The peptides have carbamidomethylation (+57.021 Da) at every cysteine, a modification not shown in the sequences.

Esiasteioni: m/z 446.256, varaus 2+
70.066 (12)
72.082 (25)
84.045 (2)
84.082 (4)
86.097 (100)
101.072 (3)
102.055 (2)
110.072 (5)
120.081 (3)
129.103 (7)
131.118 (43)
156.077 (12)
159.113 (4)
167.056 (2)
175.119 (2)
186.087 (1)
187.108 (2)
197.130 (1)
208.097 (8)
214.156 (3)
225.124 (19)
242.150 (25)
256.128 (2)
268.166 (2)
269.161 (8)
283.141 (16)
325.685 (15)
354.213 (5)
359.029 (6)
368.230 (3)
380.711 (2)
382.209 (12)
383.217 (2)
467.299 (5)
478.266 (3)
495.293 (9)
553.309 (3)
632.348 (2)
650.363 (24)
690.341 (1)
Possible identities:
- LQPGQVLH (confident)
Modified residues: none
Cleavages seen: 5 of 7
Measured neutral mass: 890.497 Da
Stretches of unproven order: L1-Q2, G4-Q5
Peak annotations: 156.077: y1+; 269.161: y2+; 368.230: y3+; 553.309: y5+; 650.363: y6+; 325.685: y6++; 242.150: b2+; 225.124: b2-NH3+; 214.156: a2+; 186.087: internal GQ; 283.141: internal QPG; 382.209: internal PGQV; 495.293: internal PGQVL; 70.066: immonium P; 72.082: immonium V; 84.045: immonium Q-NH3; 86.097: immonium L/I; 101.072: immonium Q; 110.072: immonium H

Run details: Sample species: Homo sapiens. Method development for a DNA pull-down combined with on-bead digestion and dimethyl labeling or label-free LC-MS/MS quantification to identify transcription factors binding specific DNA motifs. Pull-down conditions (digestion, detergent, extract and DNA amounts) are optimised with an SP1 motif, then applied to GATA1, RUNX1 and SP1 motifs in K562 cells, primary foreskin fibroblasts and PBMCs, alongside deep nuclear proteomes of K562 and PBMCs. Conditions of this sample: method: label-free. Fragmentation mode: HCD.